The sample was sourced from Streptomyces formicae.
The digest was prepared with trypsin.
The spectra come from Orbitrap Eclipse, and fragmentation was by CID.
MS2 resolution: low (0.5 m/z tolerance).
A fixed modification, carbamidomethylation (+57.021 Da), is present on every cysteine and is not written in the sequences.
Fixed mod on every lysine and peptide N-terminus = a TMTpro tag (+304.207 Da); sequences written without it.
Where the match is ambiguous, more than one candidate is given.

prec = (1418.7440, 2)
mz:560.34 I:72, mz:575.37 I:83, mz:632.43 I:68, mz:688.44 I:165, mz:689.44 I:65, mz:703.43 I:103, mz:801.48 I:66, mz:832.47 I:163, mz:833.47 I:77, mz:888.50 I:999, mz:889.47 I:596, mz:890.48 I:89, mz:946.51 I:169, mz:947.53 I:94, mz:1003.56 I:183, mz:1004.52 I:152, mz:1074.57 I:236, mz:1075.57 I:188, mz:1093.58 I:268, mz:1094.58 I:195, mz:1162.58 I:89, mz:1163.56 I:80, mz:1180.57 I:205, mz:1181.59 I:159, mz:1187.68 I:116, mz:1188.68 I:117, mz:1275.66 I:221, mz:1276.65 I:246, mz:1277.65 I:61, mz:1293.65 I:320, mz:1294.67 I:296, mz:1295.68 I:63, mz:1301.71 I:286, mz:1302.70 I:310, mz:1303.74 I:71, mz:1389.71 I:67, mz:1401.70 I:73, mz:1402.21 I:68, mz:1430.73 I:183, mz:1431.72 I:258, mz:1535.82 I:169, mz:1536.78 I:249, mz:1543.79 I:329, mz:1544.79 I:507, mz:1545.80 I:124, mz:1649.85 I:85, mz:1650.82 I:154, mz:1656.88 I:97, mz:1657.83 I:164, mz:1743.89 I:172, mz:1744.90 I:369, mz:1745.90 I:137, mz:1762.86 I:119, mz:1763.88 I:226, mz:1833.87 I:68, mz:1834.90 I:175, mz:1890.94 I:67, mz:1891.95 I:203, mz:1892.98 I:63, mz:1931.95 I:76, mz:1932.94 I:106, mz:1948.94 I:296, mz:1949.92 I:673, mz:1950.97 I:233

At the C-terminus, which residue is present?
Arginine (R)

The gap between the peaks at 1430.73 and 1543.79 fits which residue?
Taking the difference yields 113.06, in agreement with leucine or isoleucine (L/I), residue mass 113.08.

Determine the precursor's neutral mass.
Result 2835.473 Da; calc: (m/z − 1.00728) × 2.

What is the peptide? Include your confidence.
GVNGAENFSIIENLADSLGAAVGASR (0.99)

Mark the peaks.
y10 (888.50), y10 isotope (889.47), b14-H2O (1744.90), y16 (1543.79), b10 (1293.65), b16 (1948.94), b10 isotope (1294.67), y14 (1301.71), b8 (1093.58), b10-NH3 (1276.65), y12 (1074.57), b10-H2O (1275.66), b9 (1180.57), b8 isotope (1094.58), y11 (1003.56), y15 (1430.73), y18 (1743.89), b12 (1535.82), b7 (946.51), y8 (688.44), b6 (832.47), b9 isotope (1181.59), b14 (1762.86), y24++ (1188.68), y13 (1187.68), b16-NH3 isotope (1932.94), b5 (703.43), y17 (1656.88), b7 isotope (947.53), b9-H2O (1162.58), b13 (1649.85), b3 (575.37), b6 isotope (833.47), b16-NH3 (1931.95), y6 (560.34), b4 (632.43), b15 (1833.87), b11-NH3 (1389.71), y19 (1890.94), y9 (801.48), y8 isotope (689.44), b10-NH3 isotope (1277.65)